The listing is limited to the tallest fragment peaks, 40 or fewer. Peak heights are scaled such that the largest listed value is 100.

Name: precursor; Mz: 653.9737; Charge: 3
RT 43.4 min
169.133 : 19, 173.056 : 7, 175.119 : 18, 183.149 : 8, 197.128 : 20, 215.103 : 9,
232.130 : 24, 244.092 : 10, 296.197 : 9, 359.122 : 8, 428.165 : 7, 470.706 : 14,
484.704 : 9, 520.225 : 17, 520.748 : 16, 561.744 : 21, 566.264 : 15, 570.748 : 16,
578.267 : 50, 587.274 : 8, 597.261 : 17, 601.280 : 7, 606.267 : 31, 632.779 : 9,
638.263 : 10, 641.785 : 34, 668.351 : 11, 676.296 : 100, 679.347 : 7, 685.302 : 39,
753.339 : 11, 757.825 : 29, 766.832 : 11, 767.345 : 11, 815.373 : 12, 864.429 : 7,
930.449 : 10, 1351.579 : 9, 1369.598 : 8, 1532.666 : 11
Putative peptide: DRDNHC[+57.0215]GLATAASYPVVN, probability 99%
Modifications: carbamidomethylation on C6; Theoretical neutral mass: 1958.8905 Da; Error: +4.5 ppm; Matched intensity: 66%; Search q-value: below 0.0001; From protein: Procathepsin L (Ctsl, P06797); Residues: 317-334; Taxon: Mus musculus; Stretches of unproven order: D1-H5, C6-G7, P15-V16, V17-N18
Assigned peaks: 169.133 (internal-PV-CO); 197.128 (internal-PV); 215.103 (y2-NH3); 232.130 (y2); 296.197 (internal-PVV); 428.165 (b7 2+); 484.704 (b8 2+); 520.225 (b9 2+); 561.744 (b10-H2O 2+); 570.748 (b10 2+); 597.261 (b11-H2O 2+); 606.267 (b11 2+); 632.779 (b12-H2O 2+); 638.263 (b5); 641.785 (b12 2+); 676.296 (b13-H2O 2+); 685.302 (b13 2+); 757.825 (b14-H2O 2+); 766.832 (b14 2+); 1351.579 (b13-H2O); 1369.598 (b13); 1532.666 (b14)

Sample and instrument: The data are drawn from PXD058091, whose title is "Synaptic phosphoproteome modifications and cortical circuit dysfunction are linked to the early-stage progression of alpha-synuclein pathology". Species sampled: Mus musculus. Sample details: strain: C57; material: sensorimotor cortex homogenate; treatment: monomeric alpha-synuclein (control); time: 3 months post-injection; extract: phosphopeptide enrichment (PolyMAC). Proteins were digested with trypsin. Instrument = Orbitrap Fusion Lumos; fragmentation = HCD.